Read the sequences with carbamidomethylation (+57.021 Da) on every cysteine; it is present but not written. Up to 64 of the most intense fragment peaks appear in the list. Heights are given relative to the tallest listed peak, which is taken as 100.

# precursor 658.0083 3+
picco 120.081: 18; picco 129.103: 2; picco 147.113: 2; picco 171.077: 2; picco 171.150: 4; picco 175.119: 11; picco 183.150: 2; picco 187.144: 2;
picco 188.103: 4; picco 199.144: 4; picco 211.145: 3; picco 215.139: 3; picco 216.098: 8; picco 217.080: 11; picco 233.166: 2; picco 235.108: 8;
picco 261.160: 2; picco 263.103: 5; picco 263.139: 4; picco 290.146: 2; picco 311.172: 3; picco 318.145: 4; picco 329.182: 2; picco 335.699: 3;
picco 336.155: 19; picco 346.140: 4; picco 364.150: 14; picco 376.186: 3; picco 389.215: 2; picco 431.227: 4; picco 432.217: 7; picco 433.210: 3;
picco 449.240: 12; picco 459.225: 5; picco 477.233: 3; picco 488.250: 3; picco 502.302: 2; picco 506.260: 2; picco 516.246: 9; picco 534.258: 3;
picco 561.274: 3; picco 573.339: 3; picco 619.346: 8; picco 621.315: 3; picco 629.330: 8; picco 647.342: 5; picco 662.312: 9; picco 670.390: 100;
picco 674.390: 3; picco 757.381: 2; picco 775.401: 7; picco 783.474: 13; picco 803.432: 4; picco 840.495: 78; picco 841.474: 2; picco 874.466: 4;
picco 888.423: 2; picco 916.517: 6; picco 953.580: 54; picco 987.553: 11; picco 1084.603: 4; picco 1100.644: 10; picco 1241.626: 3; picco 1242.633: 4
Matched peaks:
| m/z | ion |
|---|---|
| 175.119 | y1+ |
| 432.217 | y4+ |
| 561.274 | y5+ |
| 662.312 | y6+ |
| 775.401 | y7+ |
| 874.466 | y8+ |
| 987.553 | y9+ |
| 1084.603 | y10+ |
| 757.381 | b8+ |
| 888.423 | b9+ |
Candidates, best first:
#1 TAGIN[+0.9840]GELMPLVLTEAEGR (prob. 0.80)
Precursor neutral mass: 1971.003 Da

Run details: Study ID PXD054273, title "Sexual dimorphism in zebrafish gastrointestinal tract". The specimen is from Danio rerio. Experimental condition: material: gastrointestinal tract. Proteins were cut into peptides with trypsin. The measurements used Q Exactive HF as the mass spectrometer and HCD for fragmentation.